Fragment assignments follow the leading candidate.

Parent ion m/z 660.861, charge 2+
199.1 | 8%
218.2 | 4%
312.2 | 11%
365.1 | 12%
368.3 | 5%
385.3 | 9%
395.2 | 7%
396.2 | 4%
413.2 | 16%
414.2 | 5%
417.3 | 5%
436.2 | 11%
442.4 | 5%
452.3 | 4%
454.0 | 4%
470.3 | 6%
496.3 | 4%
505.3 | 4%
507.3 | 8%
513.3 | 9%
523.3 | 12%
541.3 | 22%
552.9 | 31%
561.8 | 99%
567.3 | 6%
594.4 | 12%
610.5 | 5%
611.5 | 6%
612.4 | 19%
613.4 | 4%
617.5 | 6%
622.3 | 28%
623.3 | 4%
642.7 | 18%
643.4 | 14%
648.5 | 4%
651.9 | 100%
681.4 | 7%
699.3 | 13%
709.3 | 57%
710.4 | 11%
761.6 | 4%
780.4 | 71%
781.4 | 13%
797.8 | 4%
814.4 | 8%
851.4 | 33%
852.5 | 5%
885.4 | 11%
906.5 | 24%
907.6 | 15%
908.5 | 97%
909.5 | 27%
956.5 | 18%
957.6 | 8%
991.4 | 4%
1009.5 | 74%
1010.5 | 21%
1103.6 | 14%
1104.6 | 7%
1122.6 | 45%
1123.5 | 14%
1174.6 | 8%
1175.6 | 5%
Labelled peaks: 218.2 = y2, 365.1 = y3, 436.2 = y4, 507.3 = y5, 622.3 = y6, 709.3 = y7, 780.4 = y8, 851.4 = y9, 908.5 = y10, 1009.5 = y11, 505.3 = y11++, 1122.6 = y12, 561.8 = y12++, 611.5 = y13++, 199.1 = b2, 312.2 = b3, 413.2 = b4, 470.3 = b5, 541.3 = b6, 612.4 = b7, 699.3 = b8, 814.4 = b9, 885.4 = b10, 956.5 = b11, 1103.6 = b12, 1174.6 = b13, 991.4 = y11-H2O, 496.3 = y11-H2O++, 552.9 = y12-H2O++, 395.2 = b4-H2O, 452.3 = b5-H2O, 523.3 = b6-H2O, 594.4 = b7-H2O, 681.4 = b8-H2O, 385.3 = a4, 442.4 = a5, 513.3 = a6, 651.9 = prec-H2O++, 414.2 = b4 13C, 613.4 = b7 13C, 623.3 = y6 13C, 710.4 = y7 13C, 781.4 = y8 13C, 852.5 = y9 13C, 909.5 = y10 13C, 957.6 = b11 13C, 1010.5 = y11 13C, 1123.5 = y12 13C, 1175.6 = b13 13C
Assignment: VVLTGAASDAAFAK
Certainty: high
Chemical formula: C59H97N15O19 | Cleavages seen: 13 of 13 | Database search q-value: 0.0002 | Neutral mass: 1319.707 Da

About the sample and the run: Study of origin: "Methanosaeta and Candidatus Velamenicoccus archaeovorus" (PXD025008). Experimental condition: run type: fraction series; organism: Methanosaeta and Candidatus Velamenicoccus archaeovorus (enrichment culture); material: cells; medium: methanogenic medium with limonene as carbon source; extract: 10 000 S pellet (10kS cells); fraction: gel slice 01. The protein sample was treated with trypsin for digestion. Tandem mass spectra were obtained on LTQ Orbitrap Velos by means of CID fragmentation. Fragment tolerance: 0.5 m/z.